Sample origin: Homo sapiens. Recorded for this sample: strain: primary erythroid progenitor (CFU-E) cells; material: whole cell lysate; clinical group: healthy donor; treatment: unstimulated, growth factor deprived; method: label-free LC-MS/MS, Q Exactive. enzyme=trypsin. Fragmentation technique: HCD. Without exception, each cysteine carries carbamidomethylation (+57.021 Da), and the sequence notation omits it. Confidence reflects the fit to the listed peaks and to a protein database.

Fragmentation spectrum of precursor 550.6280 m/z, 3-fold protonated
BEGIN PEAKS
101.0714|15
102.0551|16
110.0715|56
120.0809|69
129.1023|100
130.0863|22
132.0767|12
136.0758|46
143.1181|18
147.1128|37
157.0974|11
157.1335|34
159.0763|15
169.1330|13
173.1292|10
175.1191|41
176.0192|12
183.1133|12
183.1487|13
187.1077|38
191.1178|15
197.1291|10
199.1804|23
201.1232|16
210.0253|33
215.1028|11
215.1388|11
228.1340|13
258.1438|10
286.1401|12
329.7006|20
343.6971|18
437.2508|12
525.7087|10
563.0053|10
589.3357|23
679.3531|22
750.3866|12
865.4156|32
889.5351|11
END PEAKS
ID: AFKELPVN[Deamidated]AQNYVR
Reliability: 0.99
Theoretical neutral mass: 1648.8573 Da | Intensity explained: 36% | Bond coverage: 7 of 13 | From protein: Adenylosuccinate synthetase isozyme 2 (ADSS2, P30520) | Protein positions: 417-430 | Stretches of unproven order: A1-L5, Q10-N11, Y12-V13
Labelled peaks: 175.12 [y1] | 437.25 [y3] | 679.35 [y5] | 750.39 [y6] | 865.42 [y7] | 589.34 [b5] | 343.70 [b6++] | 191.12 [a2] | 286.14 [int. VN[Deamidated]A] | 101.07 [imm. Q] | 102.06 [imm. E] | 120.08 [imm. F] | 136.08 [imm. Y]